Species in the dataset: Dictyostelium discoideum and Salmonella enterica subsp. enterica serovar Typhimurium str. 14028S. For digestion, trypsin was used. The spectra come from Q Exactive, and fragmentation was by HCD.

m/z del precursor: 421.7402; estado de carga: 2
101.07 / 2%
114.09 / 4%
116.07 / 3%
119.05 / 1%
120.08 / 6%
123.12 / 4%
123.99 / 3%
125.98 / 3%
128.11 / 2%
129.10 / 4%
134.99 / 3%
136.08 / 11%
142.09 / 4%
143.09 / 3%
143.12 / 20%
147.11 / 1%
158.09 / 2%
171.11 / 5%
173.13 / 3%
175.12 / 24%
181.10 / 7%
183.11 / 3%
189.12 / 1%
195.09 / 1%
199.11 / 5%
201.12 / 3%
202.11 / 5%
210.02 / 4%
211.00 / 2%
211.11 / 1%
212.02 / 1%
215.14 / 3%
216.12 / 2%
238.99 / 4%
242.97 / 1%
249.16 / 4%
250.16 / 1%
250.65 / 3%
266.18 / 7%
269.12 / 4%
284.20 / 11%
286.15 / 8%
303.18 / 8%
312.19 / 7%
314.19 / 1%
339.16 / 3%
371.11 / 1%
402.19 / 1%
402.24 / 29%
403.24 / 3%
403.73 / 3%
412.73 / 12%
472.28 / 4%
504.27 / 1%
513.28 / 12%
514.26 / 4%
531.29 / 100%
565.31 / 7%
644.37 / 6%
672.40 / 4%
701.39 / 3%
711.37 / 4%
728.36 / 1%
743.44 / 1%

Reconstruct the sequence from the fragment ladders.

The precursor has m/z 421.7402 and charge 2+, which gives a neutral mass of 841.466 Da.

The y ladder begins at 19.018 (water plus a proton) and is read from the C-terminus:
y1 175.12: +156.10 = R
y2 303.18: +128.06 = Q
y3 402.24: +99.06 = V
y4 531.29: +129.05 = E
y5 644.37: +113.08 = L/I
y6 701.39: +57.02 = G
Step from the final y ion to the whole peptide (MH+): 141.08 = L/I with the terminal +27.99

Here is the b series, read from the N-terminus and starting from a proton (1.007):
b1 142.09: +141.08 = L/I with the terminal +27.99
b2 199.11: +57.02 = G
b3 312.19: +113.08 = L/I

Assigned peptide (fo)-LGIEVQR, theoretical mass 841.466 Da. The steps do not tell L from I, so the letters chosen there are not shown by the ladders.

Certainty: highly likely
Assignments:
y1 175.12
y2 303.18
y3 402.24
y4 531.29
y5 644.37
y6 701.39
b1 142.09
b2 199.11
b3 312.19
y1-NH3 158.09
y2-NH3 286.15
y4-H2O 513.28
y4-NH3 514.26
b2-H2O 181.10
a1 114.09
a2 171.11
a3 284.20
parent-H2O(2+) 412.73
immonium Q 101.07